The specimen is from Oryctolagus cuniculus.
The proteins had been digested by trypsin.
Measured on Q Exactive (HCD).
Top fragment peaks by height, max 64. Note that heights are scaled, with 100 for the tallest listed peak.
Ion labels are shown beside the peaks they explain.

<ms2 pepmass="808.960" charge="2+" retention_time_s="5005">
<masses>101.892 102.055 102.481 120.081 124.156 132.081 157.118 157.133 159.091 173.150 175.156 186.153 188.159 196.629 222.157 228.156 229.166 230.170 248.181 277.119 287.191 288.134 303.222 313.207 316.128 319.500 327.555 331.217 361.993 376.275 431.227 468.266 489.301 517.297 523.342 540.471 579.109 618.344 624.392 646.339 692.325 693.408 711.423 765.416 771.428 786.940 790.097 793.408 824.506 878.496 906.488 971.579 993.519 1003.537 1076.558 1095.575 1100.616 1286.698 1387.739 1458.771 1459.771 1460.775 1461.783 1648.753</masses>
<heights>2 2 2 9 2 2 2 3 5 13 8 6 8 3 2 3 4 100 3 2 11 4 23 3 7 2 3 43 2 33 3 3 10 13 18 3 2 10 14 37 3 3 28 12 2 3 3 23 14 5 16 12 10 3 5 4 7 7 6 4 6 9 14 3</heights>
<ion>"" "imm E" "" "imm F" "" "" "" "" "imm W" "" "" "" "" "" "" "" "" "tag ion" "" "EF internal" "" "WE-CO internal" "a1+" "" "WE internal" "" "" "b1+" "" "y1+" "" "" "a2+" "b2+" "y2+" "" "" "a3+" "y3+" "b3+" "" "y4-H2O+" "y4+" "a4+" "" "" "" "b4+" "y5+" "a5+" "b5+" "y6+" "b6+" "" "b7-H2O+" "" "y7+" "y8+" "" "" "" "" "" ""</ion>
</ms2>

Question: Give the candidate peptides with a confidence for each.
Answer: {"[+229.1629]-TWEFLSTFK[+229.1629]": "very strong"}

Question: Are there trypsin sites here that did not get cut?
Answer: The peptide contains none.